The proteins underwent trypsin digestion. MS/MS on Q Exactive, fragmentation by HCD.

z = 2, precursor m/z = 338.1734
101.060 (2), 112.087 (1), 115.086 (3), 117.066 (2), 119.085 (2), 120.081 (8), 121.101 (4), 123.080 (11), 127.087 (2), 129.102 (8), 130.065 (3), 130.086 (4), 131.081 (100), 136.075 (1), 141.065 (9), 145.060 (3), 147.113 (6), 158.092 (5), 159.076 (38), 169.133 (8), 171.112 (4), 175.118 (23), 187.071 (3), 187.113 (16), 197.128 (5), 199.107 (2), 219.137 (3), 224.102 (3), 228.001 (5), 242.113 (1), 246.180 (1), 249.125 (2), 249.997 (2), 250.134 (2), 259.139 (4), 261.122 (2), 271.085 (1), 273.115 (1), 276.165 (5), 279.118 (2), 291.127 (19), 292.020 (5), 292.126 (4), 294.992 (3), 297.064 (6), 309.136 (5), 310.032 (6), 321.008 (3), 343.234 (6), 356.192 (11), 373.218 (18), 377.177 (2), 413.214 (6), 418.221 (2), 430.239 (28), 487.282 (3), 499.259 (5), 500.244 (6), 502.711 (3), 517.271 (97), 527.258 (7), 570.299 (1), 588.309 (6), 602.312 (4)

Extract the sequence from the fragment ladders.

Precursor m/z 338.1734 at 2+ works out to 674.332 Da neutral mass.

y series, read from the C-terminus, starting from water plus a proton (19.018):
y1 175.118: +156.100 = R
y2 276.165: +101.047 = T
y3 373.218: +97.053 = P
y4 430.239: +57.021 = G
y5 517.271: +87.032 = S
y6 588.309: +71.038 = A
From the last y ion to the whole peptide (MH+): 87.03 = S

This spectrum was matched to SASGPTR, which has a computed mass of 674.335 Da.

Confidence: 99%
Annotation:
y1	175.118
y2	276.165
y3	373.218
y4	430.239
y5	517.271
y5(2+)	259.139
y6	588.309
b2	159.076
y1-NH3	158.092
y3-NH3	356.192
y4-NH3	413.214
y5-H2O	499.259
y5-NH3	500.244
y5-H2O(2+)	250.134
y6-H2O	570.299
b2-H2O	141.065
a2	131.081
int SG-CO	117.066
int SG	145.060
int PT-CO	171.112
int PT	199.107
int SGP-H2O	224.102
int SGP	242.113
immonium R-NH3	112.087